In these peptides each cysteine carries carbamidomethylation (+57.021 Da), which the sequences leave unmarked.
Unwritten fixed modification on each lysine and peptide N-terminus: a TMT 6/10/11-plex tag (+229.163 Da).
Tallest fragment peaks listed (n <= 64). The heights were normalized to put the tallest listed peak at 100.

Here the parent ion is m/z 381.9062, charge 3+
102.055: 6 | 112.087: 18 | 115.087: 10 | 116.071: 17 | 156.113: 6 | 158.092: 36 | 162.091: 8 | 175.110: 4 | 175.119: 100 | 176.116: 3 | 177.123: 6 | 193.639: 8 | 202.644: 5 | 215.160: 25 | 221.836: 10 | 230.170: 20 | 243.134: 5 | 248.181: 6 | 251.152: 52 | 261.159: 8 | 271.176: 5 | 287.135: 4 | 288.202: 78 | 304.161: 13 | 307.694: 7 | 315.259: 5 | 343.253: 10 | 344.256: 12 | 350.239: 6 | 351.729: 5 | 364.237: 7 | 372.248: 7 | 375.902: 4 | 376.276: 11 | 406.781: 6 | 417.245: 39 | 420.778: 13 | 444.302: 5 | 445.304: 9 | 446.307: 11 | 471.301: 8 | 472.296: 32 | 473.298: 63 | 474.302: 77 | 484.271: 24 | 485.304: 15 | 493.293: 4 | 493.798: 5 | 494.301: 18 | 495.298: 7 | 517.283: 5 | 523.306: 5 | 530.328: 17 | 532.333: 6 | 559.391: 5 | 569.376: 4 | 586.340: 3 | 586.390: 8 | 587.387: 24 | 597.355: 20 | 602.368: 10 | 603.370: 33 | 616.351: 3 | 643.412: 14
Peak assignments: y1 = 175.119, a2 = 473.298, b2(2+) = 251.152, y3 = 417.245, y1-NH3 = 158.092, b2-NH3 = 484.271, b3-NH3 = 597.355, intact tag = 230.170, Imm-R-NH3 = 112.087, y4 = 530.328, b6(2+) = 485.304, y5 = 643.412, y2 = 304.161, b5(2+) = 420.778, b1(2+) = 193.639, a3 = 586.390, b4(2+) = 364.237, b3(2+) = 307.694, Imm-E = 102.055, internal-LE = 243.134, y2-NH3 = 287.135, prec-H2O(3+) = 375.902
Plausible peptides:
#1 RDLLLER (confidence 99%)
Modified residues: only the fixed ones | Calculated monoisotopic mass: 1142.6974 Da | Precursor error: -0.6 ppm | Intensity explained: 48% | Cleavages seen: 6 of 6 | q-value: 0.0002 | Measured neutral mass: 1142.697 Da

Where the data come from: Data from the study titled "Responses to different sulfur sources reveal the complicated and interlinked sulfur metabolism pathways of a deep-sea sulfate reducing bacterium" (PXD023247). This sample is of Oceanidesulfovibrio marinus origin. Conditions of this sample: run type: fraction series; strain: CS1; material: cells. Digested with trypsin. Instrument = Q Exactive Plus; fragmentation = HCD.